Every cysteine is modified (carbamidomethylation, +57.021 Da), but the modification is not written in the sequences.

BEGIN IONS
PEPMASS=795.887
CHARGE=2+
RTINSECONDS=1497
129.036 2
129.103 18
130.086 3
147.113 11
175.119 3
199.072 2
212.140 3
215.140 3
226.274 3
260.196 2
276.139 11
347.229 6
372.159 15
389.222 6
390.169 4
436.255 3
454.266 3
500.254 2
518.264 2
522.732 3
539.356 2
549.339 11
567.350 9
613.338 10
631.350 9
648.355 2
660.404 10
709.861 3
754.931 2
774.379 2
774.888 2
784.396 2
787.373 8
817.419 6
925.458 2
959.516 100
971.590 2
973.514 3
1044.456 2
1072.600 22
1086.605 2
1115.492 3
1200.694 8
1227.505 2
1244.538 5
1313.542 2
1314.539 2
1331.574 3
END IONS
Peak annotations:
- 129.103: y1-18
- 130.086: y1-17
- 147.113: y1
- 260.196: y2
- 347.229: y3
- 522.732: b8(2+)
- 648.355: y6
- 709.861: y12(2+)
- 787.373: p-17(2+)
- 1044.456: b8
- 1115.492: b9
- 1227.505: b10-17
- 1244.538: b10
- 1314.539: b11-17
- 1331.574: b11
Putative peptide: (carb)-ELRDEEQTAESIK (prob. 80%)

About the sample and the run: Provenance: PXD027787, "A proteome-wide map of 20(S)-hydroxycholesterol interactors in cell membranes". Sampled organism(s): Mus musculus. The sample: strain: NIH3T3; material: cell lysate; extract: biotinylated 20(S)-hydroxycholesterol probe pulldown. Digest: trypsin. Fragmentation was done with HCD.